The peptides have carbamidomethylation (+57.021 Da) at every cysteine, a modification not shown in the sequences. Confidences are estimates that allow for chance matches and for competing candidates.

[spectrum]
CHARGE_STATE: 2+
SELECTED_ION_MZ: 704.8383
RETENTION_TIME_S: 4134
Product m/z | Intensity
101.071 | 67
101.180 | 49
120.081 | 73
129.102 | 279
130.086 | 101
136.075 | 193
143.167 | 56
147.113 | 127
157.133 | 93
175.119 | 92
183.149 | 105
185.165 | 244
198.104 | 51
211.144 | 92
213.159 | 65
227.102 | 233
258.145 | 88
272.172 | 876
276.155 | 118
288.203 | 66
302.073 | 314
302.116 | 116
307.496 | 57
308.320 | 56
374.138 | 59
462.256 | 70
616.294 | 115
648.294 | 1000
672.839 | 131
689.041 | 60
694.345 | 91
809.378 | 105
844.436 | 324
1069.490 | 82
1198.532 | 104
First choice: LPEM[+15.9949]LDMTSVEK
Estimated probability: 0.98
PTMs: oxidation on M4 | Chemical formula: C59H101N13O22S2 | Bonds covered: 8 of 11 | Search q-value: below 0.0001 | Protein match: Lactate dehydrogenase (BSQ49_06755, A0A3S6QQF8)
Fragment ions:
- 147.11: y1
- 276.16: y2
- 462.26: y4
- 694.35: y6
- 809.38: y7
- 1069.49: y9
- 1198.53: y10
- 648.29: y11(2+)
- 211.14: b2
- 129.10: y1-18
- 130.09: y1-17
- 258.15: y2-18
- 616.29: y11-64(2+)
- 183.15: a2
- 672.84: precursor-64(2+)
- 374.14: internal PEM[+15.9949]

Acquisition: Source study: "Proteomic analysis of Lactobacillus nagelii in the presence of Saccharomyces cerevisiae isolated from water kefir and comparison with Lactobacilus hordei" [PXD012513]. The sample: organism: Liquorilactobacillus hordei; strain: TMW 1.1822; material: whole culture cells; treatment: none (single culture); time: 10 hour; medium: water kefir medium. The enzyme used for digestion was trypsin. Fragmentation: HCD; instrument: Q Exactive HF.